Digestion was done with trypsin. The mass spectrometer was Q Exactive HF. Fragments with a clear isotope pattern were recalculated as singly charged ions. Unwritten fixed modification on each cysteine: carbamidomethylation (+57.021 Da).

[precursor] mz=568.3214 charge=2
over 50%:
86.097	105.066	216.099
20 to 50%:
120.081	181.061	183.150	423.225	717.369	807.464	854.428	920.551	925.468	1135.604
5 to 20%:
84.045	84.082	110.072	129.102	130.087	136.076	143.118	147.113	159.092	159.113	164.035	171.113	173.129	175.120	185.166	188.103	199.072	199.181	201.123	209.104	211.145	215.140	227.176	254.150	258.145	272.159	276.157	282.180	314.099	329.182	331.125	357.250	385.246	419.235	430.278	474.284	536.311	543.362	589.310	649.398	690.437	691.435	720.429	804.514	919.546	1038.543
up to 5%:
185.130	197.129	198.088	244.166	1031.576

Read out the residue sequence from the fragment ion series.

Precursor m/z 568.3214, charge 2+, neutral mass 1134.628 Da.

The y series is read from the C-terminus and starts from water plus a proton (19.018):
y1 147.113: +128.095 = K
y2 276.157: +129.044 = E
y3 423.225: +147.068 = F
y4 536.311: +113.086 = L/I
y5 649.398: +113.087 = L/I
y6 720.429: +71.031 = A
y7 807.464: +87.035 = S
y8 920.551: +113.087 = L/I
Remaining mass between the last y ion and MH+: 215.08 = a mass that would fit N + T, or Q + S

Reading from the N-terminal end, the b series starts at a proton (1.007):
b2 216.099: +215.092 = a mass that would fit N + T, or Q + S
b3 329.182: +113.083 = L/I

These steps get as far as [215.092]LSALLFEK, leaving the gaps open. L = Leu or Ile.

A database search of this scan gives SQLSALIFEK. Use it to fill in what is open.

SQ accounts for the 215.092 gap (calc. 215.091).
Its calculated mass is 1134.628 Da, and the precursor gives 1134.628.

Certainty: 99%
Explained peaks:
m/z 84.045: E-H2O immonium
m/z 84.082: K-NH3 immonium
m/z 86.097: L/I immonium
m/z 120.081: F immonium
m/z 129.102: y1-H2O
m/z 130.087: y1-NH3
m/z 147.113: y1
m/z 173.129: LS-CO internal
m/z 185.130: AL internal
m/z 188.103: a2
m/z 198.088: b2-H2O
m/z 199.072: b2-NH3
m/z 199.181: LI-CO internal
m/z 201.123: LS internal
m/z 216.099: b2
m/z 227.176: LI internal
m/z 258.145: y2-H2O
m/z 276.157: y2
m/z 329.182: b3
m/z 385.246: LSAL internal
m/z 423.225: y3
m/z 536.311: y4
m/z 649.398: y5
m/z 720.429: y6
m/z 807.464: y7
m/z 920.551: y8
m/z 1031.576: y9-NH3